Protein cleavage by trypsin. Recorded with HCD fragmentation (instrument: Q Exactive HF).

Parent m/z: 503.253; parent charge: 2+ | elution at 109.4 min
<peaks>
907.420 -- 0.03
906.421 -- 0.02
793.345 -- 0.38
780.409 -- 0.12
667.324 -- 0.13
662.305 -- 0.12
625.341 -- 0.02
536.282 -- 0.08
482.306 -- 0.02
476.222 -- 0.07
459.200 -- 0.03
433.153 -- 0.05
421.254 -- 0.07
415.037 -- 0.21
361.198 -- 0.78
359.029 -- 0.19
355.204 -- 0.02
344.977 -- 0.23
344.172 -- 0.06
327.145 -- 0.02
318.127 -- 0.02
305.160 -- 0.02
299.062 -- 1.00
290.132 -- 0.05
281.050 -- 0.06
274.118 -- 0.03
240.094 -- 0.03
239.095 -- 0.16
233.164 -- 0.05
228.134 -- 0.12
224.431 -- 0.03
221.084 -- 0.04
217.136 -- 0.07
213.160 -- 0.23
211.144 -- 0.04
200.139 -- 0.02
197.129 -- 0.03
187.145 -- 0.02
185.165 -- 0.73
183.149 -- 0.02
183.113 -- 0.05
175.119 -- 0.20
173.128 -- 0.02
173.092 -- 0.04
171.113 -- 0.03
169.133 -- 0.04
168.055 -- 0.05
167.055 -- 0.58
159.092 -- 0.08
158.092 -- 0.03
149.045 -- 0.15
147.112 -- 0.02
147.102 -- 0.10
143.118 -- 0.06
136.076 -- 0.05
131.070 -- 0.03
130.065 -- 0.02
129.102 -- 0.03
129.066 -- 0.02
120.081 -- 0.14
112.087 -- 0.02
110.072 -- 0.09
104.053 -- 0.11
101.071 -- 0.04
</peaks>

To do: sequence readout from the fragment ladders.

Precursor at m/z 503.253 and 2+, hence neutral mass 1004.491 Da.

y ladder, starting at 19.018 for water plus a proton, read from the C-terminus:
y1 175.119: +156.101 = R
y2 361.198: +186.079 = W
y3 476.222: +115.024 = D
y4 662.305: +186.083 = W
y5 793.345: +131.040 = M
y6 906.421: +113.076 = L/I
Delta (MH+ - last y): 99.08 = V

Calculated mass 1004.490 Da; matched peptide VIMWDWR. These steps cannot tell L from I.

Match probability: 99%
Peak annotations: y2 at 361.198, a2 at 185.165, y5 at 793.345, b2 at 213.160, y1 at 175.119, y4 at 662.305, immonium M at 104.053, immonium W at 159.092, y3 at 476.222, y2-17 at 344.172, int(MWD) at 433.153, y1-17 at 158.092, y3-17 at 459.200, immonium R-17 at 112.087, y6 at 906.421